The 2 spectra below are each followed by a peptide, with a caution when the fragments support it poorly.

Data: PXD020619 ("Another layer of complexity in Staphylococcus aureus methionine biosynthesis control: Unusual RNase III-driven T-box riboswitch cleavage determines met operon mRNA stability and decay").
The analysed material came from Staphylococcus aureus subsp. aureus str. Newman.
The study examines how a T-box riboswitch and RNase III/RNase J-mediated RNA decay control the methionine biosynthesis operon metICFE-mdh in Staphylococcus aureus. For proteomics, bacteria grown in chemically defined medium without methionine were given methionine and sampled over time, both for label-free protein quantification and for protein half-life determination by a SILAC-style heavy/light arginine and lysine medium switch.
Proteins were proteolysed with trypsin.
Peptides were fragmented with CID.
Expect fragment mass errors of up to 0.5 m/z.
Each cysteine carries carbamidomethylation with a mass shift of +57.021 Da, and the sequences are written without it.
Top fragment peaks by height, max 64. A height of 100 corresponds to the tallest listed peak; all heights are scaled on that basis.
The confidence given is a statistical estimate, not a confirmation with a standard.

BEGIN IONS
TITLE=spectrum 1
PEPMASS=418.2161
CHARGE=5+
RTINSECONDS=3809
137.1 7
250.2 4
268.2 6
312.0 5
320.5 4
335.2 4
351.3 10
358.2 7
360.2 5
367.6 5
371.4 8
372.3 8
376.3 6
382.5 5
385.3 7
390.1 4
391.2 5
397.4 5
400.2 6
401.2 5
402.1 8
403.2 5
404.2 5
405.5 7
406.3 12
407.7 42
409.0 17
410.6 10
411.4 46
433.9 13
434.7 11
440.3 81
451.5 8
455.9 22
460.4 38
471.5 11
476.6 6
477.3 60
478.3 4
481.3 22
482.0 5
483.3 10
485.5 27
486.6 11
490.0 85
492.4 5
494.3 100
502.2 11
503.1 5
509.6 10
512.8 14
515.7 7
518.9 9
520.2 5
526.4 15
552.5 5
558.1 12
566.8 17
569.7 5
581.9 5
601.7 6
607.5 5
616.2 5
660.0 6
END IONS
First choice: LK[Label:13C(6)15N(2)]FENESVEHFANHEIK[Label:13C(6)15N(2)] (uncertain, 50%) / LK[Label:13C(6)15N(2)]FENESVEHFANHELK[Label:13C(6)15N(2)] (uncertain, 50%)
Peak assignments, taking the likeliest candidate: 440.3 y11+++, 411.4 y10+++, 566.8 y9++, 526.4 b4, 433.9 y7++, 502.2 y8++, 268.2 y2

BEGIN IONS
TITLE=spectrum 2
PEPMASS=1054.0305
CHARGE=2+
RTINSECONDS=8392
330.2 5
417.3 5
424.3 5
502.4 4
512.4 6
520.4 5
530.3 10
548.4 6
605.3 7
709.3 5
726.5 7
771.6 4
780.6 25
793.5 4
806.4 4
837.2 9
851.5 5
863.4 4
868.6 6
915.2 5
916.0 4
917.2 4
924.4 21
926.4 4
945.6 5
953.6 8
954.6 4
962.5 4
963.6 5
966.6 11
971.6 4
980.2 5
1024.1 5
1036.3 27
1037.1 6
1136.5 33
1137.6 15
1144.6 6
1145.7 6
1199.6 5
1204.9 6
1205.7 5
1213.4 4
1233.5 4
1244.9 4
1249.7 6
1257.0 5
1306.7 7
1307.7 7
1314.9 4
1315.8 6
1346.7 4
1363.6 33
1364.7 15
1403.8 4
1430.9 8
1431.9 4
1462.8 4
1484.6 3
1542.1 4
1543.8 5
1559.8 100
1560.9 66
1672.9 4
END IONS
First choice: FLSSLPVGGIGLDFVHDNGY (uncertain, 50%) / FLSSLPVGGLGLDFVHDNGY (uncertain, 50%)
Peak assignments, taking the likeliest candidate: 1559.8 y15, 1560.9 y15 isotope, 1136.5 y10, 1363.6 y13, 780.6 y15++, 924.4 y18++, 1364.7 y13 isotope, 1137.6 y10 isotope, 966.6 y8, 530.3 b5-H2O, 837.2 y16++, 953.6 b10-H2O, 1306.7 y12, 1307.7 y12 isotope, 605.3 y5, 726.5 b7-H2O, 548.4 b5, 1249.7 y11, 417.3 b4-H2O, 851.5 y7, 520.4 a5, 330.2 b3-H2O, 1403.8 b14, 1346.7 y13-NH3, 954.6 b10-H2O isotope, 1462.8 y14, 971.6 b10, 1672.9 y16